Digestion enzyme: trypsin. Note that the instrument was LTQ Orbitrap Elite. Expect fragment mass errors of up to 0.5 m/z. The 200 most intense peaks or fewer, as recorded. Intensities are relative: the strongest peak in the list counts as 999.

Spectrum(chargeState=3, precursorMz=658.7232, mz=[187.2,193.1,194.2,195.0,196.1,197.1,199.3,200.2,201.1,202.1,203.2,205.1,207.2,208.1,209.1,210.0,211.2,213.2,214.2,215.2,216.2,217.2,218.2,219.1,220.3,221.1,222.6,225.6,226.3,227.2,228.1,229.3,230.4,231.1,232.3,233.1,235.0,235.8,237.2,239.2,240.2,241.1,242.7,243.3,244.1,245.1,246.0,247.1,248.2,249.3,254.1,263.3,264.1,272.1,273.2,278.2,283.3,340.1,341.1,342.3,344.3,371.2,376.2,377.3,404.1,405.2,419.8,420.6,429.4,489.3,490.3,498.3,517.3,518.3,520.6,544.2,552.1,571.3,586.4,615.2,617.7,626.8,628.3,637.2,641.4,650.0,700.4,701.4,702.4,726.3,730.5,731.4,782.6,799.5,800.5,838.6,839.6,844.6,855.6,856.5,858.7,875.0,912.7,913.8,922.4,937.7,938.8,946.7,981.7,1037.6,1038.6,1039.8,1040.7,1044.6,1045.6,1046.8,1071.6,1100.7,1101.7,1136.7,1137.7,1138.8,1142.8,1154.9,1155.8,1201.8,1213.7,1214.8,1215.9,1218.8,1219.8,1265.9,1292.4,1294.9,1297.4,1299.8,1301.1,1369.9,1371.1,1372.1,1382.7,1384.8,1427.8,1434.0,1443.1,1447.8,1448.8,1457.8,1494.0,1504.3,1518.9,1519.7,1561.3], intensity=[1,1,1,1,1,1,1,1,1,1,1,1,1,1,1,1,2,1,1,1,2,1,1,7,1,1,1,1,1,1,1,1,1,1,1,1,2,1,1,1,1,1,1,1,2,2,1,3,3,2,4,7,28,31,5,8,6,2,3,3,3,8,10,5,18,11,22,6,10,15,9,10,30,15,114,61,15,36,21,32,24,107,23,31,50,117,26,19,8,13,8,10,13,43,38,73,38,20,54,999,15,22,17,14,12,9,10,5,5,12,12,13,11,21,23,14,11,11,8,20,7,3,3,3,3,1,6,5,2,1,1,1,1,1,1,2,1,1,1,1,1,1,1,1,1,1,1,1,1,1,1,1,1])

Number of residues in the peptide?
Number of residues: 17.

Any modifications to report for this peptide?
Yes, record a SILAC label on K2, a SILAC label on K15 and a SILAC label on K17.

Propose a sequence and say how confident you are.
#1 MK[+4.0251]PLMGVIYVPLTDK[+4.0251]EK[+4.0251] 99%

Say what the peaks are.
- b2, 264.1
- y7++, 419.8
- y15+++, 571.3
- y16+++, 615.2
- b11++, 617.7
- y5, 628.3
- y7, 838.6
- y7 isotope, 839.6

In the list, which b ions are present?
b2 and b11.

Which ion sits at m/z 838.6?
At m/z 838.6: y7, corresponding to the last 7 residues (PLTDKEK), charge 1+.